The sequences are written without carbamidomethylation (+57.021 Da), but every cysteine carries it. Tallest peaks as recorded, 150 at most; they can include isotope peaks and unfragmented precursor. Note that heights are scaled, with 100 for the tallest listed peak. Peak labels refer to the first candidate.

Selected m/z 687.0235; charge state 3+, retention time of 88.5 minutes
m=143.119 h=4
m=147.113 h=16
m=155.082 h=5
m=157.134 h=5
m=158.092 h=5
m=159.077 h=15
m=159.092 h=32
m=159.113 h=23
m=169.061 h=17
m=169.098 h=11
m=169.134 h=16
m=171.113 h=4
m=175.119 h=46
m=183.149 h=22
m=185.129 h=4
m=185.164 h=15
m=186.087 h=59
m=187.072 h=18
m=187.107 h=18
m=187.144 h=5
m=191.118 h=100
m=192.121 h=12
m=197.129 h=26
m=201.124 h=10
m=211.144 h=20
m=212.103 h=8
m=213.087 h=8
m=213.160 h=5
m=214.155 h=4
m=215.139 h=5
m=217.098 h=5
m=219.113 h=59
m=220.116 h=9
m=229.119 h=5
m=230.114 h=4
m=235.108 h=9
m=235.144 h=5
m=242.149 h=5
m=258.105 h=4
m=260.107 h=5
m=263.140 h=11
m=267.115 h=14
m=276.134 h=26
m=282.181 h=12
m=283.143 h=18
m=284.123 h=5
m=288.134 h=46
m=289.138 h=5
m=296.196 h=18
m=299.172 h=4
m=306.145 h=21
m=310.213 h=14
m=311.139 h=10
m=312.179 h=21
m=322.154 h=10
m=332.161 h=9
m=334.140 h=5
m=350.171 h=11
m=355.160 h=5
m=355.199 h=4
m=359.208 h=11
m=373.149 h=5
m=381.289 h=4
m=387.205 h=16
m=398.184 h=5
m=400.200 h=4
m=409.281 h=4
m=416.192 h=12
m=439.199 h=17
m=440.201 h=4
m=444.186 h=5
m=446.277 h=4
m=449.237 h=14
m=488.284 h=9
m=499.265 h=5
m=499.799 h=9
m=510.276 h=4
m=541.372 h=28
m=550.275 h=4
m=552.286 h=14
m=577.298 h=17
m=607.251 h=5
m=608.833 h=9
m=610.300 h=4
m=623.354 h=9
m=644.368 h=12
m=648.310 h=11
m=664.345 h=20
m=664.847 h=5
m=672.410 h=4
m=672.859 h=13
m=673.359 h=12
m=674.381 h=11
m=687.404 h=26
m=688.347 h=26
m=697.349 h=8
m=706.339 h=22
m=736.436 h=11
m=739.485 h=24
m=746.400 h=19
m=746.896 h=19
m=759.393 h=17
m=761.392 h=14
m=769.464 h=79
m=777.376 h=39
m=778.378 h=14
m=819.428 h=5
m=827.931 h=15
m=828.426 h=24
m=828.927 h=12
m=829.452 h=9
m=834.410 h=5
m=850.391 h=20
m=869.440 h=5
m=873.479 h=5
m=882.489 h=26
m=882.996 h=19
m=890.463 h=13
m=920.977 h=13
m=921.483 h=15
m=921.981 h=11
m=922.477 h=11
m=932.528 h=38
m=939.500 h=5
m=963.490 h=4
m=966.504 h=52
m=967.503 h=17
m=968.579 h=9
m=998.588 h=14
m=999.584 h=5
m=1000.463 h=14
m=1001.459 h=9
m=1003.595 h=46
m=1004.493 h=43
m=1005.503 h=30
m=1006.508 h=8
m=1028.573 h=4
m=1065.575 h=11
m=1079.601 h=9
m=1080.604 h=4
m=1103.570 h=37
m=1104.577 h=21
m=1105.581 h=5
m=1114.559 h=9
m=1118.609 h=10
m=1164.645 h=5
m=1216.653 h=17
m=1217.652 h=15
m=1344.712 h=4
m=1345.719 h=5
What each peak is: 158.092 y1-NH3+, 175.119 y1+, 191.118 a2+, 192.121 a2+ isotope, 219.113 b2+, 220.116 b2+ isotope, 288.134 b3-H2O+, 289.138 b3-H2O+ isotope, 299.172 int(NLA), 306.145 b3+, 312.179 y2+, 332.161 int(SVY-H2O), 350.171 int(SVY), 387.205 b4-H2O+, 439.199 int(YFQ), 440.201 int(YFQ) isotope, 449.237 y3+, 488.284 int(FQLV), 550.275 b5-H2O+, 552.286 y9++, 577.298 y4+, 608.833 y10++, 664.345 y11-NH3++, 664.847 y11-NH3++ isotope, 672.859 y11++, 673.359 y11++ isotope, 706.339 y5+, 746.400 y12++, 746.896 y12++ isotope, 777.376 y6+, 778.378 y6+ isotope, 827.931 y13++, 828.426 y13++ isotope, 828.927 y13++ 2nd isotope, 890.463 y7+, 920.977 y15++, 921.483 y15++ isotope, 921.981 y15++ 2nd isotope, 922.477 y15++ 3rd isotope, 1004.493 y8+, 1005.503 y8+ isotope, 1006.508 y8+ 2nd isotope, 1103.570 y9+, 1104.577 y9+ isotope, 1105.581 y9+ 2nd isotope, 1216.653 y10+, 1217.652 y10+ isotope, 1344.712 y11+, 1345.719 y11+ isotope
Candidate: AFSVYFQLVNLAEQHHR - very high
PTMs: none; Elemental formula: C95H139N27O25; Calculated mass: 2058.0435 Da; Bond coverage: 15 of 16; Source protein: Phosphoenolpyruvate carboxylase (ppc, Q1D3N4); Taxon: Myxococcus xanthus; Measured neutral mass: 2058.049 Da

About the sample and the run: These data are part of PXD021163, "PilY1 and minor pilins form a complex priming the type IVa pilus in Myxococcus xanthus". The sample is from Myxococcus xanthus DK 1622. Experimental condition: strain: DK1622 derivative. Proteolysis: trypsin. Data were collected on Q Exactive.